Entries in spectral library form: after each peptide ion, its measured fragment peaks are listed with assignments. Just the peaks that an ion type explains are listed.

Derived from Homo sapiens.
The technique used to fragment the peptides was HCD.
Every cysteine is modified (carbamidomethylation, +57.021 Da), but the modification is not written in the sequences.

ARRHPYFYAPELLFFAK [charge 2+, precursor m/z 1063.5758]
120.081, 16 "immonium F"
129.102, 18 "y1-18"
136.076, 8 "immonium Y"
147.113, 16 "y1"
200.140, 7 "y2-18"
211.119, 12 "b2-17"
218.150, 22 "y2"
227.103, 7 "int. PE"
228.146, 7 "b2"
340.187, 10 "int. PEL"
365.219, 24 "y3"
384.247, 23 "b3"
504.279, 12 "b4-17"
512.287, 25 "y4"
521.307, 11 "b4"
573.288, 9 "b9-17(2+)"
625.372, 8 "y5"
686.333, 22 "b11-17(2+)"
694.847, 39 "b11(2+)"
738.456, 17 "y6"
742.876, 32 "b12-17(2+)"
751.390, 22 "b12(2+)"
799.417, 29 "b13-17(2+)"
807.931, 42 "b13(2+)"
872.951, 9 "b14-17(2+)"
873.455, 19 "b14-17(2+) 13C"
881.465, 49 "b14(2+)"
911.462, 8 "b7-17"
941.002, 35 "y15-18(2+)"
946.482, 8 "b15-17(2+)"
946.990, 11 "b15-17(2+) 13C"
955.001, 40 "b15(2+)"
964.553, 21 "y8"
990.519, 26 "b16(2+)"
1035.593, 8 "y9"
1054.568, 24 "precursor-18(2+)"
1055.055, 100 "precursor-17(2+)"
1074.526, 11 "b8-17"
1145.565, 29 "b9-17"
1371.654, 9 "b11-17"
1388.693, 9 "b11"
1597.834, 11 "b13-17"
1605.843, 12 "y13"
1742.897, 8 "y14"
Conf.: 99%